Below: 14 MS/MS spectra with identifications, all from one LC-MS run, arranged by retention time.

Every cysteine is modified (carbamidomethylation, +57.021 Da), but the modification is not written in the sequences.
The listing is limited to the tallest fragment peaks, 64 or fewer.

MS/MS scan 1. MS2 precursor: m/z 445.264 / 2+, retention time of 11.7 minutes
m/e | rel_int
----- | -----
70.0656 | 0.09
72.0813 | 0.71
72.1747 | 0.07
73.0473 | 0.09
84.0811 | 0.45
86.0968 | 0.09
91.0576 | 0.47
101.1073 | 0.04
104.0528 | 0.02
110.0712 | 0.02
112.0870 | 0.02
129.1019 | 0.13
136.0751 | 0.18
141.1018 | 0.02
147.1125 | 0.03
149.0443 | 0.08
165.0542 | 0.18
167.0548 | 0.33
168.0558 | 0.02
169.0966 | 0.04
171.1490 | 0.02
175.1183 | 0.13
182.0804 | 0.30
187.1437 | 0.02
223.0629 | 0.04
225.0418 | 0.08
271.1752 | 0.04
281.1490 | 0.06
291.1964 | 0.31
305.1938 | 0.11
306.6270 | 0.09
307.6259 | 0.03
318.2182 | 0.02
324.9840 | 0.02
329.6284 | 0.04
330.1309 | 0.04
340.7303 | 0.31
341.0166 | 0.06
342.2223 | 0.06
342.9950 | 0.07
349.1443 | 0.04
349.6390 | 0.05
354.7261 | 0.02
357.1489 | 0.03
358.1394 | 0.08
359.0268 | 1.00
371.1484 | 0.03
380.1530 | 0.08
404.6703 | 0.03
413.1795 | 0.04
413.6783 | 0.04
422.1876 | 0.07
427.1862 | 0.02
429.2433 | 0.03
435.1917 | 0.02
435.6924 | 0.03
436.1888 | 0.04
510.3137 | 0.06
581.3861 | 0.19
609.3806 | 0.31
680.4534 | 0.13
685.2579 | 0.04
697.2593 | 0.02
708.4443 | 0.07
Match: GKRPAVVY, probability 0.95
Mods: none
Matched intensity: 38%
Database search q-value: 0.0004
Fragment assignments: 70.0656 immonium P, 72.0813 immonium V, 84.0811 immonium K-NH3, 101.1073 immonium K, 112.0870 immonium R-NH3, 136.0751 immonium Y, 169.0966 b2-NH3, 182.0804 y1, 281.1490 y2, 305.1938 b6²⁺, 342.2223 b3, 354.7261 b7²⁺, 510.3137 b5, 581.3861 a6, 609.3806 b6, 680.4534 a7, 708.4443 b7

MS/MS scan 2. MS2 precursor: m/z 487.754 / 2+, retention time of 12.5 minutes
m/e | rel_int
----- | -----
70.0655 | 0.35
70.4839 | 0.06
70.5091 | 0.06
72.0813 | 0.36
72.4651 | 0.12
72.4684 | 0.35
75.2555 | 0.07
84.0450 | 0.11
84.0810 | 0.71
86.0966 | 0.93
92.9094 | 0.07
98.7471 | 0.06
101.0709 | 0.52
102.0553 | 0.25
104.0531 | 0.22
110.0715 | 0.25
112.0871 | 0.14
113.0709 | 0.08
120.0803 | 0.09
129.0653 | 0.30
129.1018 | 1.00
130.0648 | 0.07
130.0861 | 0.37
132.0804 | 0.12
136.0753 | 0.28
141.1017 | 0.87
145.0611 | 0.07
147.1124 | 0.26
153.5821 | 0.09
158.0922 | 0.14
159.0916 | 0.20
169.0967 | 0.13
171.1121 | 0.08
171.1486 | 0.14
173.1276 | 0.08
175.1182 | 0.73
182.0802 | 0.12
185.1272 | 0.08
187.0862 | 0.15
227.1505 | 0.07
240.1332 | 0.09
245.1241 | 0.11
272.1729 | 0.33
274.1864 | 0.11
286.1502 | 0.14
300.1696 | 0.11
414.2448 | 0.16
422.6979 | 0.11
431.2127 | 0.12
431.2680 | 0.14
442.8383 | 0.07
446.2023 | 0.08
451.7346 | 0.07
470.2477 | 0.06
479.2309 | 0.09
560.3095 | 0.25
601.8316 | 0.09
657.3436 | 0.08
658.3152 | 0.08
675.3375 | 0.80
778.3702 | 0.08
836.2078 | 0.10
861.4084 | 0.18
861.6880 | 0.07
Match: LWDEQKR, probability 0.99
Mods: none
Matched intensity: 45%
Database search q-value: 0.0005
Fragment assignments: 84.0450 immonium E-H2O, 84.0810 immonium K-NH3, 86.0966 immonium L/I, 101.0709 immonium Q, 102.0553 immonium E, 112.0871 immonium R-NH3, 158.0922 y1-NH3, 159.0916 immonium W, 175.1182 y1, 272.1729 a2, 300.1696 b2, 414.2448 y3-NH3, 422.6979 y6-NH3²⁺, 431.2127 y6²⁺, 431.2680 y3, 479.2309 p-NH3²⁺, 560.3095 y4, 658.3152 y5-NH3, 675.3375 y5, 861.4084 y6

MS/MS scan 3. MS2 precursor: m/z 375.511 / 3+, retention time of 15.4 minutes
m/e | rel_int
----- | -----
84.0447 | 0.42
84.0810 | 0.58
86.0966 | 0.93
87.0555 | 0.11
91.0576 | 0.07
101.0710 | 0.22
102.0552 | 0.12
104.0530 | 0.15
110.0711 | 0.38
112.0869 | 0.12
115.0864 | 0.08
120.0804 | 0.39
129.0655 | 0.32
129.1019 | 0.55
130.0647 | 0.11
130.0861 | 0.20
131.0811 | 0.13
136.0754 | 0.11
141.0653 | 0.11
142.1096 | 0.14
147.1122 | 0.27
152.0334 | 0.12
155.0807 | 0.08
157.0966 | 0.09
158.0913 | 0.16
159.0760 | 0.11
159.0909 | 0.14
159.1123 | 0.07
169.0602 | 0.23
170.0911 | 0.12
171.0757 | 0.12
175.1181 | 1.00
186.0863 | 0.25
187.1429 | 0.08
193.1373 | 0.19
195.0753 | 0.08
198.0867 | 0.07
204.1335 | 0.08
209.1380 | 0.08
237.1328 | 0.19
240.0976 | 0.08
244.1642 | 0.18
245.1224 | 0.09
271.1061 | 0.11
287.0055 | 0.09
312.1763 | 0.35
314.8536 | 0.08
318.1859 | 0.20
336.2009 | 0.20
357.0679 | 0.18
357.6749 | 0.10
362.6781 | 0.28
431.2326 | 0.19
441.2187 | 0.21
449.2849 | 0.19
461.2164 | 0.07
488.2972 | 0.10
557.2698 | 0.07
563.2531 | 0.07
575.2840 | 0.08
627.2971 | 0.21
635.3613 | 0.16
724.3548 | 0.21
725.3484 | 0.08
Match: GQQSPWEHR, probability 0.99
Mods: none
Matched intensity: 35%
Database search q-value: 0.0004
Fragment assignments: 84.0447 immonium E-H2O, 101.0710 immonium Q, 102.0552 immonium E, 110.0711 immonium H, 112.0869 immonium R-NH3, 158.0913 a2, 159.0909 immonium W, 169.0602 b2-NH3, 175.1181 y1, 186.0863 b2, 312.1763 y2, 362.6781 y5²⁺, 441.2187 y3, 461.2164 y7-H2O²⁺, 627.2971 y4, 724.3548 y5

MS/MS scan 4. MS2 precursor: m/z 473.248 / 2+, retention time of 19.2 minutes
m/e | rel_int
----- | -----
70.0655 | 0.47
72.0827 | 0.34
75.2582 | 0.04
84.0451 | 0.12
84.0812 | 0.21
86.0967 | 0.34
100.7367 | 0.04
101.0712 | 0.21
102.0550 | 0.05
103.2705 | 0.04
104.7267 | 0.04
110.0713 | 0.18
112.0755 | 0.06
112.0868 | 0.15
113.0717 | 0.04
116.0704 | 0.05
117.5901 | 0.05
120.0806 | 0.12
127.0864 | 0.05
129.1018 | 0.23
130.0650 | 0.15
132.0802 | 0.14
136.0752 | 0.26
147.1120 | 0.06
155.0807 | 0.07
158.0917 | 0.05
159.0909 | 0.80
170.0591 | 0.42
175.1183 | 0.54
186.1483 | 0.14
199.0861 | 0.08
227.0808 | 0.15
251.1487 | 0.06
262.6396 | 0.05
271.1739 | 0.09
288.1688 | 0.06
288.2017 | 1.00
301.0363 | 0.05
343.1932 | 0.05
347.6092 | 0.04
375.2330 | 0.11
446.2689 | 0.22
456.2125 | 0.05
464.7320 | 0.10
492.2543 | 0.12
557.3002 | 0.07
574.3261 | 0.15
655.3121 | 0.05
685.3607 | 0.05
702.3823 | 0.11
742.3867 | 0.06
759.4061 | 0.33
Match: WGQQATVR, probability 0.99
Mods: none
Matched intensity: 35%
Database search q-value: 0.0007
Fragment assignments: 84.0451 immonium Q-NH3, 101.0712 immonium Q, 112.0868 immonium R-NH3, 158.0917 y1-NH3, 159.0909 immonium W, 175.1183 y1, 375.2330 y3, 446.2689 y4, 464.7320 p-NH3²⁺, 557.3002 y5-NH3, 574.3261 y5, 685.3607 y6-NH3, 702.3823 y6, 759.4061 y7

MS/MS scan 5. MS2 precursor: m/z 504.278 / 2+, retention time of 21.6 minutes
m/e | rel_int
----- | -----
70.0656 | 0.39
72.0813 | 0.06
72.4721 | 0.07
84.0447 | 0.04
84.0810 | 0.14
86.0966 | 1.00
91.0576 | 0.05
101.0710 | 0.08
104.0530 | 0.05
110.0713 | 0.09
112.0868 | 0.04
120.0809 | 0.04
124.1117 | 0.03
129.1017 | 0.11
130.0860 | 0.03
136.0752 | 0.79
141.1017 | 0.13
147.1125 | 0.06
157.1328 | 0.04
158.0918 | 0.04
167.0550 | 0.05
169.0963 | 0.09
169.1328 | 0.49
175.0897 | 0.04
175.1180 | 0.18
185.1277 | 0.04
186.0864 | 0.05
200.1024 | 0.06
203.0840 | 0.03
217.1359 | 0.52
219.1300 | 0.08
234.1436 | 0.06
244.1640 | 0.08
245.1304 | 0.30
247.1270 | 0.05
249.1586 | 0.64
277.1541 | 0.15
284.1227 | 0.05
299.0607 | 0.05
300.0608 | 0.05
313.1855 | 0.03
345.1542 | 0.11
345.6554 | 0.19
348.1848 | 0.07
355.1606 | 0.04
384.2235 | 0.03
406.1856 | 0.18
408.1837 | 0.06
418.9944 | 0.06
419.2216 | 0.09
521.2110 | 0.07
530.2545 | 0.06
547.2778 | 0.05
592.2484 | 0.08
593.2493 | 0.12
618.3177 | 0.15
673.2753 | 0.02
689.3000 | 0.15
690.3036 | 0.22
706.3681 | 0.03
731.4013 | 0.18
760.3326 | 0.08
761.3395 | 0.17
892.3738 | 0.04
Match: YIIAQANSK, probability 0.99
Mods: none
Matched intensity: 44%
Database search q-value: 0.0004
Fragment assignments: 84.0447 immonium Q-NH3, 84.0810 immonium K-NH3, 86.0966 immonium L/I, 101.0710 immonium Q, 129.1017 y1-H2O, 130.0860 y1-NH3, 136.0752 immonium Y, 147.1125 y1, 234.1436 y2, 249.1586 a2, 277.1541 b2, 313.1855 internal IAQ, 348.1848 y3, 384.2235 internal IAQA, 419.2216 y4, 530.2545 y5-NH3, 547.2778 y5, 618.3177 y6, 731.4013 y7
Another precursor seems to contribute: IMAPADACR (2+), giving 175.1180 y1, 245.1304 b2, 406.1856 y3, 521.2110 y4, 592.2484 y5, 689.3000 y6, 760.3326 y7

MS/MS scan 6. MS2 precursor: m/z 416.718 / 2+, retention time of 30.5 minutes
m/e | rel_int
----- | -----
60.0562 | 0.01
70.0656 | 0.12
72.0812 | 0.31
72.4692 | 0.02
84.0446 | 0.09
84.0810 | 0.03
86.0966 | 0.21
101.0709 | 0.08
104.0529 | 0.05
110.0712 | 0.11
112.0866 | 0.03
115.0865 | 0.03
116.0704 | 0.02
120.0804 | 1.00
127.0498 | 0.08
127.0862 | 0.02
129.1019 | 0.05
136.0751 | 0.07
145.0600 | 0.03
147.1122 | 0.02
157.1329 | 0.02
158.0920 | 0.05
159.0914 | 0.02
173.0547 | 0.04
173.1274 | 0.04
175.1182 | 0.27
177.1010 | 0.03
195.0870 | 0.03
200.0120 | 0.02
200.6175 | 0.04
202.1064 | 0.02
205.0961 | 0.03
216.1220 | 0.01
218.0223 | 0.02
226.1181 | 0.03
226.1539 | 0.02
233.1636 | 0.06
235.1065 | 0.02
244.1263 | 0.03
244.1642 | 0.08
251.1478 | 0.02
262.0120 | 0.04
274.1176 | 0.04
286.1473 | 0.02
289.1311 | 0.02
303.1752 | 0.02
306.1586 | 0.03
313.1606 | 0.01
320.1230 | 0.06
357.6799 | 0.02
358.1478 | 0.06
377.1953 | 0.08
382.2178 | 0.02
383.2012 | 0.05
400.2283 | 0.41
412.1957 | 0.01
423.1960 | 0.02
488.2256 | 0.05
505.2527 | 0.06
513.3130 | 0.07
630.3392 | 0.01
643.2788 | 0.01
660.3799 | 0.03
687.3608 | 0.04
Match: GDFLPQR, probability 0.99
Mods: none
Matched intensity: 59%
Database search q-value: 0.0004
Fragment assignments: 70.0656 immonium P, 84.0446 immonium Q-NH3, 86.0966 immonium L/I, 101.0709 immonium Q, 112.0866 immonium R-NH3, 120.0804 immonium F, 145.0600 a2, 158.0920 y1-NH3, 173.0547 b2, 175.1182 y1, 226.1181 internal PQ, 286.1473 y2-NH3, 303.1752 y2, 320.1230 b3, 382.2178 y3-H2O, 383.2012 y3-NH3, 400.2283 y3, 513.3130 y4, 660.3799 y5

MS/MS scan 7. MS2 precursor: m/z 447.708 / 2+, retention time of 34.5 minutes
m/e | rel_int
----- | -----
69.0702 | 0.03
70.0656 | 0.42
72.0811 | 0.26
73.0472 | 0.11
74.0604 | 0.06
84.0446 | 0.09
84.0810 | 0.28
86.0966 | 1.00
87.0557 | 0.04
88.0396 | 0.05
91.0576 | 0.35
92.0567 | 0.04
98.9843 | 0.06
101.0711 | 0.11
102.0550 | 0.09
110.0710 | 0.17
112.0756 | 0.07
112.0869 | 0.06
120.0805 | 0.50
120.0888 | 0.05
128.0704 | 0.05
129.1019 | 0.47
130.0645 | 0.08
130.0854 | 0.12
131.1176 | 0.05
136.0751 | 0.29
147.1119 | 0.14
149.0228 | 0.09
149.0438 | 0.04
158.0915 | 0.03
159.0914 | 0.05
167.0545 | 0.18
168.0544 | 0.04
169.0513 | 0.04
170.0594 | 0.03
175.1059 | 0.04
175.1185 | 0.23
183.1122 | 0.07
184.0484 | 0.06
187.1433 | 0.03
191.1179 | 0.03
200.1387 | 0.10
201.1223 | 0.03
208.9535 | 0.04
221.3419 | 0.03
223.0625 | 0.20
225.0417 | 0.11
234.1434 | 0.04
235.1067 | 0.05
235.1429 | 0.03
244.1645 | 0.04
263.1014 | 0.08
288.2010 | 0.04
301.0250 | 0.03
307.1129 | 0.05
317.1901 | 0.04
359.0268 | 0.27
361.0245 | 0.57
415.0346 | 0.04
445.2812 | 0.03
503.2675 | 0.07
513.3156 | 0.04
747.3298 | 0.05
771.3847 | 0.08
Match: FDEWAAR, probability 0.90
Mods: none
Matched intensity: 17%
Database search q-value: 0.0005
Fragment assignments: 84.0446 immonium E-H2O, 88.0396 immonium D, 102.0550 immonium E, 112.0869 immonium R-NH3, 120.0805 immonium F, 158.0915 y1-NH3, 159.0914 immonium W, 175.1185 y1, 235.1067 a2, 263.1014 b2, 317.1901 y3, 503.2675 y4, 747.3298 y6

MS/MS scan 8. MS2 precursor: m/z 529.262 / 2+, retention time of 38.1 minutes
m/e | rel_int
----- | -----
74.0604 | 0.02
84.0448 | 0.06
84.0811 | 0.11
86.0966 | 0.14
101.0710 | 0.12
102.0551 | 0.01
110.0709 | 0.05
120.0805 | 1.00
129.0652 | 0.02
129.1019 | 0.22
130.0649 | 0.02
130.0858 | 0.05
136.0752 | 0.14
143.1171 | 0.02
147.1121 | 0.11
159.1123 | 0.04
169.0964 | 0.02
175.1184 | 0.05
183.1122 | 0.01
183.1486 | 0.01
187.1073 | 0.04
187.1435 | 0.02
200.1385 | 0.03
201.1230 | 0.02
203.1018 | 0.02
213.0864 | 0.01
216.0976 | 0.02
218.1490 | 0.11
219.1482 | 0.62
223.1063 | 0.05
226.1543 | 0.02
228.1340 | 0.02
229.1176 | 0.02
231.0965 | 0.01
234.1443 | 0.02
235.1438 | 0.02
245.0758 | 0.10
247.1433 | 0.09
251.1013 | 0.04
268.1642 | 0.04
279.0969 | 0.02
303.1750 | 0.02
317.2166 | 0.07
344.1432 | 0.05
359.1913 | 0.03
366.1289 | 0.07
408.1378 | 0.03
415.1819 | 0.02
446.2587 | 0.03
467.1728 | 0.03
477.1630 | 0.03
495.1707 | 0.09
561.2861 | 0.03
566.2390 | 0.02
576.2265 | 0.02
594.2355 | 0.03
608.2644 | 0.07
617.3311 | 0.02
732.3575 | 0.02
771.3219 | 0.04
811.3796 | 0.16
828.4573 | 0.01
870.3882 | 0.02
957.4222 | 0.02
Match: FVSYDEVAK, probability 0.99
Mods: none
Matched intensity: 77%
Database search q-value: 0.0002
Fragment assignments: 84.0448 immonium E-H2O, 84.0811 immonium K-NH3, 102.0551 immonium E, 120.0805 immonium F, 129.1019 y1-H2O, 130.0858 y1-NH3, 136.0752 immonium Y, 147.1121 y1, 159.1123 internal VS-CO, 169.0964 internal VS-H2O, 187.1073 internal VS, 200.1385 y2-H2O, 201.1230 y2-NH3, 218.1490 y2, 219.1482 a2, 223.1063 internal SY-CO, 229.1176 internal EV, 245.0758 internal DE, 247.1433 b2, 251.1013 internal SY, 279.0969 internal YD, 317.2166 y3, 344.1432 internal DEV, 366.1289 internal SYD, 408.1378 internal YDE, 415.1819 internal DEVA, 446.2587 y4, 495.1707 internal SYDE, 561.2861 y5, 811.3796 y7

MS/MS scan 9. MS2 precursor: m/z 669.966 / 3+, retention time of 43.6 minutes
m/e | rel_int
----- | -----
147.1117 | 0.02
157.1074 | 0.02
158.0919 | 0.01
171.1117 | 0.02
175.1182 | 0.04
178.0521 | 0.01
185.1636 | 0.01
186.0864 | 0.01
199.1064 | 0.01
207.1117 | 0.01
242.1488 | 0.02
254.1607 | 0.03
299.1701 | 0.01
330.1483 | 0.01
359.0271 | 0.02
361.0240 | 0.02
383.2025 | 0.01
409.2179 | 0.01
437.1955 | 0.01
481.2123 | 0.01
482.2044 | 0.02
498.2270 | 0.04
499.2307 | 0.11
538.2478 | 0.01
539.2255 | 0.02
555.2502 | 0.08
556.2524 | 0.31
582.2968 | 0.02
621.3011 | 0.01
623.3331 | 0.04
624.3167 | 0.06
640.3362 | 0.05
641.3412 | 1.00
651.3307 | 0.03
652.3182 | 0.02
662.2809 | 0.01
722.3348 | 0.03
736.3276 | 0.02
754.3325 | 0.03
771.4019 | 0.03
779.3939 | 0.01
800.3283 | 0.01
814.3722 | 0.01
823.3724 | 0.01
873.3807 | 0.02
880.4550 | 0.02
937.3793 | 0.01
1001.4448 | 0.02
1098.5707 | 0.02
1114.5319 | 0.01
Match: LGQSDPTMLQHDM[+15.9949]EAYR, probability 0.90
Mods: oxidation on M13
Matched intensity: 11%
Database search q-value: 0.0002
Fragment assignments: 157.1074 y1-H2O, 158.0919 y1-NH3, 171.1117 b2, 175.1182 y1, 299.1701 b3, 409.2179 y3, 621.3011 y5-CH4SO, 722.3348 y12-CH4SO²⁺, 736.3276 y6-CH4SO, 754.3325 y12²⁺, 800.3283 y6, 873.3807 y7-CH4SO, 937.3793 y7, 1001.4448 y8-CH4SO

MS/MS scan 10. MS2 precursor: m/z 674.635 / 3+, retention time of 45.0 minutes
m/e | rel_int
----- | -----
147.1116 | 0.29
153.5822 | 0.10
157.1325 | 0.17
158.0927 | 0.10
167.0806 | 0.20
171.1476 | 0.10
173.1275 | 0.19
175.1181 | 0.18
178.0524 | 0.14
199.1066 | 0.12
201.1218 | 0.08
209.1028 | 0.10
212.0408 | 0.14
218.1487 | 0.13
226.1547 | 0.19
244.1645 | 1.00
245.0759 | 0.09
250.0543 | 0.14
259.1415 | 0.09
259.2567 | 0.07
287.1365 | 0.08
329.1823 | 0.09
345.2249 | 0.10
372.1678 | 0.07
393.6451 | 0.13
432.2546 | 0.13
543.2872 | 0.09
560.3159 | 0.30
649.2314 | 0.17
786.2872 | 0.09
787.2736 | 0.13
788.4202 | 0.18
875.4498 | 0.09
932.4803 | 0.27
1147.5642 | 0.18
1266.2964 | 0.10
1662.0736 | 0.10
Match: QMDEYHASQGSLDQSLGR, probability 0.90
Mods: none
Matched intensity: 39%
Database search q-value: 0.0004
Fragment assignments: 158.0927 y1-NH3, 175.1181 y1, 329.1823 internal QSL, 345.2249 y3, 372.1678 internal YHA, 393.6451 b6-H2O²⁺, 432.2546 y4, 543.2872 y5-NH3, 560.3159 y5, 649.2314 b5-H2O, 786.2872 b6-H2O, 787.2736 b6-NH3, 788.4202 y7, 875.4498 y8, 932.4803 y9, 1147.5642 y11

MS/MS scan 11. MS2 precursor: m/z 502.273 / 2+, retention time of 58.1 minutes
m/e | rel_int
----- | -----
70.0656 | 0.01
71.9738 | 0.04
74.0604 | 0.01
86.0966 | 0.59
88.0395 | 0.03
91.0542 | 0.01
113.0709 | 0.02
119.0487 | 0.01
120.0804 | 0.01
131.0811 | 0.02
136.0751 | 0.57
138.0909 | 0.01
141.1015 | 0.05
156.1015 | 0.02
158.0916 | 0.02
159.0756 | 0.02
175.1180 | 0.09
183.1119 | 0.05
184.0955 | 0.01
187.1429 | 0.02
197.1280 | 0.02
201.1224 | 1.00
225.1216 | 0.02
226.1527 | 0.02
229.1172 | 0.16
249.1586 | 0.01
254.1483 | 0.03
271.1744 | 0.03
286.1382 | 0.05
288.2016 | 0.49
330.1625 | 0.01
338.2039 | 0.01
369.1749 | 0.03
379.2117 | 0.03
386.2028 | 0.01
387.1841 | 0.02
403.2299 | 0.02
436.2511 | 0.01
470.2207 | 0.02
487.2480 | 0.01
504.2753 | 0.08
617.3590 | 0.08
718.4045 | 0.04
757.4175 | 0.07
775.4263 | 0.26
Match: DLGTLTDLR, probability 0.99
Mods: none
Matched intensity: 76%
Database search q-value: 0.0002
Fragment assignments: 74.0604 immonium T, 86.0966 immonium L/I, 88.0395 a1, 131.0811 internal GT-CO, 158.0916 y1-NH3, 159.0756 internal GT, 175.1180 y1, 201.1224 a2, 229.1172 b2, 271.1744 y2-NH3, 286.1382 b3, 288.2016 y2, 330.1625 internal LTD, 369.1749 b4-H2O, 379.2117 y7-H2O²⁺, 386.2028 y3-NH3, 387.1841 b4, 403.2299 y3, 487.2480 y4-NH3, 504.2753 y4, 617.3590 y5, 718.4045 y6, 757.4175 y7-H2O, 775.4263 y7

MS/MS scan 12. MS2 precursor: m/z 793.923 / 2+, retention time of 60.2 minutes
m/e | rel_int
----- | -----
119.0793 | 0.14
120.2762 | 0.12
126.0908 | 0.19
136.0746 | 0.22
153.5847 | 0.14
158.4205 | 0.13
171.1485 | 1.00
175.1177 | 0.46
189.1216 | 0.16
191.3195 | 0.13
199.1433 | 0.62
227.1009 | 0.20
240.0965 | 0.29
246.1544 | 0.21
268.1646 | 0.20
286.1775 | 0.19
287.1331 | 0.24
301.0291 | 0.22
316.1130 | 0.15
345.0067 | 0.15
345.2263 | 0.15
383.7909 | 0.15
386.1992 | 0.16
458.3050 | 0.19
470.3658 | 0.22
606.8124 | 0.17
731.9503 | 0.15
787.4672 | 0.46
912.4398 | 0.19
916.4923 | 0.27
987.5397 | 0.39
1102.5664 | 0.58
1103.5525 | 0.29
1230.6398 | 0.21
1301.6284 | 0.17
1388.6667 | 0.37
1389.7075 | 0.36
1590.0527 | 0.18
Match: VVSAQDAESLEIVAR, probability 0.99
Mods: none
Matched intensity: 58%
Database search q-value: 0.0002
Fragment assignments: 171.1485 a2, 175.1177 y1, 199.1433 b2, 246.1544 y2, 268.1646 b3-H2O, 286.1775 b3, 287.1331 internal SAQ, 316.1130 internal DAE, 345.2263 y3, 386.1992 internal VSAQ, 458.3050 y4, 606.8124 y11-H2O²⁺, 787.4672 y7, 916.4923 y8, 987.5397 y9, 1102.5664 y10, 1230.6398 y11

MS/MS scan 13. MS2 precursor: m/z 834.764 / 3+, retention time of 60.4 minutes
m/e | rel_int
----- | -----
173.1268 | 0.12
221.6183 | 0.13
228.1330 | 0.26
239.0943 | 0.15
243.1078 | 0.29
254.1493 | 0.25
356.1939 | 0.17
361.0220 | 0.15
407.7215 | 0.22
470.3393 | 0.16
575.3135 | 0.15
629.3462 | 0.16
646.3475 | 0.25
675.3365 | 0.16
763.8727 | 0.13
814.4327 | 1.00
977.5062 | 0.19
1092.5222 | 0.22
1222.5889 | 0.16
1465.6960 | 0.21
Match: ASLNQVQIAIDKEDYPAAQTQAK, probability 0.90
Mods: none
Matched intensity: 66%
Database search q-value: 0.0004
Fragment assignments: 228.1330 internal LN, 243.1078 internal NQ, 254.1493 b3-H2O, 407.7215 y8²⁺, 575.3135 y5, 646.3475 y6, 675.3365 y12²⁺, 814.4327 y8, 977.5062 y9, 1092.5222 y10

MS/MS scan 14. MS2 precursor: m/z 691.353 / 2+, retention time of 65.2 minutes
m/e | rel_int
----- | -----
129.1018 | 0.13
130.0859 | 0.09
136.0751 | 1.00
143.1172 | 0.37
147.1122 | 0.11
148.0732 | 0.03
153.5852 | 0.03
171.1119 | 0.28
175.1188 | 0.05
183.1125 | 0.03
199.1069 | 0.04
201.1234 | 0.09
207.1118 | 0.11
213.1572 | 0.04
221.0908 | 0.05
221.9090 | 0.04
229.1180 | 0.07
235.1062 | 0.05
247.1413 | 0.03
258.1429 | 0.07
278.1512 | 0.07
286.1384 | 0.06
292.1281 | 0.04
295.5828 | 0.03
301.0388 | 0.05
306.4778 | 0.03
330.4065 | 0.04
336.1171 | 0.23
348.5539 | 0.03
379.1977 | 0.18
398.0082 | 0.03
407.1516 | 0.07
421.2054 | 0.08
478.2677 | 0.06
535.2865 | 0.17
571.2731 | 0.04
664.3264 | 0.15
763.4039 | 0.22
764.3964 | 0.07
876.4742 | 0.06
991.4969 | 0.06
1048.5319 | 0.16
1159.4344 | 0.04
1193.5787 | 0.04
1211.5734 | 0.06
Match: VAYGDIVEGVTMK, probability 0.99
Mods: none
Matched intensity: 86%
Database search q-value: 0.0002
Fragment assignments: 129.1018 y1-H2O, 130.0859 y1-NH3, 136.0751 immonium Y, 143.1172 a2, 147.1122 y1, 171.1119 b2, 183.1125 internal VT-H2O, 201.1234 internal VT, 207.1118 internal AY-CO, 213.1572 internal IV, 221.0908 internal YG, 229.1180 internal DI, 235.1062 internal AY, 258.1429 internal GVT, 278.1512 y2, 286.1384 internal GDI, 292.1281 internal AYG, 336.1171 internal YGD, 379.1977 y3, 407.1516 internal AYGD, 478.2677 y4, 535.2865 y5, 664.3264 y6, 763.4039 y7, 876.4742 y8, 991.4969 y9, 1048.5319 y10, 1193.5787 y11-H2O, 1211.5734 y11

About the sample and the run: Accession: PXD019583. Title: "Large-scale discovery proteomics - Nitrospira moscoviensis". Sampled organism(s): Nitrospira moscoviensis. The digest was prepared with trypsin. Spectra from Q Exactive.